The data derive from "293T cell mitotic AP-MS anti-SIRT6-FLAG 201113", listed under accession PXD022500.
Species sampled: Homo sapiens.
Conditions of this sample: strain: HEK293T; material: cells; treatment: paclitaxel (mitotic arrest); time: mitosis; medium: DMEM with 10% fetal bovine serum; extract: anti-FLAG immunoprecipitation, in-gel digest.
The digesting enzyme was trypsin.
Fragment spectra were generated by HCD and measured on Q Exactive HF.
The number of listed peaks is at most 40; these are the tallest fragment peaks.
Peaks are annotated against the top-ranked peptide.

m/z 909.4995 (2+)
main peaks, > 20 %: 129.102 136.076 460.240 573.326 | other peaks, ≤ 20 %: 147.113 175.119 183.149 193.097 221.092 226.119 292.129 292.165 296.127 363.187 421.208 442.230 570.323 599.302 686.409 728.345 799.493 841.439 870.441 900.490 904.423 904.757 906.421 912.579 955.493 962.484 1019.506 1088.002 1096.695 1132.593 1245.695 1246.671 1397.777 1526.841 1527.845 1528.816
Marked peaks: y1+ at 147.113 | y3+ at 363.187 | y4+ at 460.240 | y5+ at 573.326 | y6+ at 686.409 | y7+ at 799.493 | y8+ at 912.579 | y10+ at 1096.695 | y13+ at 1397.777 | y14+ at 1526.841 | b2+ at 292.165 | b3+ at 421.208 | b8+ at 906.421 | b9+ at 1019.506 | b10+ at 1132.593 | y1-H2O+ at 129.102 | y4-H2O+ at 442.230 | p-H2O++ at 900.490 | imm(Y) at 136.076 | y14+ iso1 at 1527.845
Sequence: YKEDGEALLILLPSEK, 0.99
PTMs: none; Precursor mass error: +1.2 ppm; Share of listed intensity explained: 65%; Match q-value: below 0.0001; Protein: Probable ATP-dependent RNA helicase DDX10 (DDX10, Q13206); Residues the ladder does not order: Y1-K2, D4-E6, A7-L8, S14-E15